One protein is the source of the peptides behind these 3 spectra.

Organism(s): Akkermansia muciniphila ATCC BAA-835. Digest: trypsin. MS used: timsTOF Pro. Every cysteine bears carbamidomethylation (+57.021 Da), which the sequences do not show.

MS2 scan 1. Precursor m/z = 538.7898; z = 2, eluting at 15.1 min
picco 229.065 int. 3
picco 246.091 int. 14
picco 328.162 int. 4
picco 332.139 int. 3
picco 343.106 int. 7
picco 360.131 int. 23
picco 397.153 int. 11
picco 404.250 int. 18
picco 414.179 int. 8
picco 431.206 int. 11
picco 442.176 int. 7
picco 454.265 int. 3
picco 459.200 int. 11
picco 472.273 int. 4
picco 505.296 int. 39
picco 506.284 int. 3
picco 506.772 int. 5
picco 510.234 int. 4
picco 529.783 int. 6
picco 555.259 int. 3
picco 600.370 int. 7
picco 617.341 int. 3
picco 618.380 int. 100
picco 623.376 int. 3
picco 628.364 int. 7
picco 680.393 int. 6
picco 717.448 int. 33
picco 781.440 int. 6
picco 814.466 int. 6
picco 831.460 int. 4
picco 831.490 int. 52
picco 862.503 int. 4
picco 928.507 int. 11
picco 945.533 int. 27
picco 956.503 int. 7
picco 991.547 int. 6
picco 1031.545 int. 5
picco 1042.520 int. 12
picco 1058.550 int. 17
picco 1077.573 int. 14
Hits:
1) MNNVLTGSLK - confident, 99%
Explained peaks: y4 404.250 | y5 505.296 | y6 618.380 | y7 717.448 | y8 831.490 | y9 945.533 | b2 246.091 | b3 360.131 | b4 459.200 | y6-H2O 600.370 | y8-NH3 814.466 | y9-NH3 928.507 | b2-NH3 229.065 | b3-NH3 343.106 | b4-NH3 442.176 | b5-NH3 555.259 | a3 332.139 | a4 431.206 | prec-H2O++ 529.783 | int. NNV 328.162

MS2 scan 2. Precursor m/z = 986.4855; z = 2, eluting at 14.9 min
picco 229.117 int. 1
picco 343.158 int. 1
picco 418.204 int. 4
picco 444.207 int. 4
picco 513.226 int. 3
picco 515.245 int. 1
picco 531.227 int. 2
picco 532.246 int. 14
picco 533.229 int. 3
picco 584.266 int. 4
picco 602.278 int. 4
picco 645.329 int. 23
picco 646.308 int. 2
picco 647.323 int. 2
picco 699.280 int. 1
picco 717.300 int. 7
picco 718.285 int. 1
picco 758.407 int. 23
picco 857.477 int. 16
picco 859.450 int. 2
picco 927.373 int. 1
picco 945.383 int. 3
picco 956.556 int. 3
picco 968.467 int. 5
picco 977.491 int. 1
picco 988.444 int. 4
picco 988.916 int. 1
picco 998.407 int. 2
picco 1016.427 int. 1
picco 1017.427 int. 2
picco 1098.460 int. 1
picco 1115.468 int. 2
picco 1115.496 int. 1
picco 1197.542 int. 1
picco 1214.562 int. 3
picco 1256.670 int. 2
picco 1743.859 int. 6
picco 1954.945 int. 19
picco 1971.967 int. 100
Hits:
1) VENTSADGGNAVVILNNER - confident, 99%
Explained peaks: y3 418.204 | y4 532.246 | y5 645.329 | y6 758.407 | y7 857.477 | y8 956.556 | y17 1743.859 | b2 229.117 | b3 343.158 | b4 444.207 | b6 602.278 | b7 717.300 | b10 945.383 | b11 1016.427 | b12 1115.496 | b13 1214.562 | b5-H2O 513.226 | b6-H2O 584.266 | b7-H2O 699.280 | b10-H2O 927.373 | b11-H2O 998.407 | b12-NH3 1098.460 | b13-NH3 1197.542 | prec-H2O++ 977.491 | prec 1971.967

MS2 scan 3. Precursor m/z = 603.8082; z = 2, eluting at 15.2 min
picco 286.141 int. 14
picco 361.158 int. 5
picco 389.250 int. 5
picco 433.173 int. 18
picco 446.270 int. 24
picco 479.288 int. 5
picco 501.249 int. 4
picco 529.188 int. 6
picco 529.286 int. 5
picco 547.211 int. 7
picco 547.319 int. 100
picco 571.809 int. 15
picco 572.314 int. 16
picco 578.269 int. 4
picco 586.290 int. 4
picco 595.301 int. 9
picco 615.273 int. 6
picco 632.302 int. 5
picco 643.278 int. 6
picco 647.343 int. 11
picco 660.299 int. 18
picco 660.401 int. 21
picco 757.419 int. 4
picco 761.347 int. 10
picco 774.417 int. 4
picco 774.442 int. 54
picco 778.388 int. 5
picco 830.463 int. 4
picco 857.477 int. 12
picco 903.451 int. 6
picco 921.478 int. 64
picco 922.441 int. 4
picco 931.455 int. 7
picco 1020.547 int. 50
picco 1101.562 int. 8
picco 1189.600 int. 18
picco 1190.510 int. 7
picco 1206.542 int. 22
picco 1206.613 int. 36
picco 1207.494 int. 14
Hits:
1) DAVM[+15.9949]NITGTLR - confident, 99%
Explained peaks: y3 389.250 | y4 446.270 | y5 547.319 | y6 660.401 | y7 774.442 | y8 921.478 | y9 1020.547 | b3 286.141 | b4 433.173 | b5 547.211 | b6 660.299 | b7 761.347 | y7-NH3 757.419 | y8-CH4SO 857.477 | b6-NH3 643.278 | a6 632.302 | prec-CH4SO++ 571.809 | prec-NH3++ 595.301 | prec 1206.613 | prec-CH4SO++ isotope 572.314

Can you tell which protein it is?
Outer membrane autotransporter barrel domain protein (Amuc_1283, B2URM3).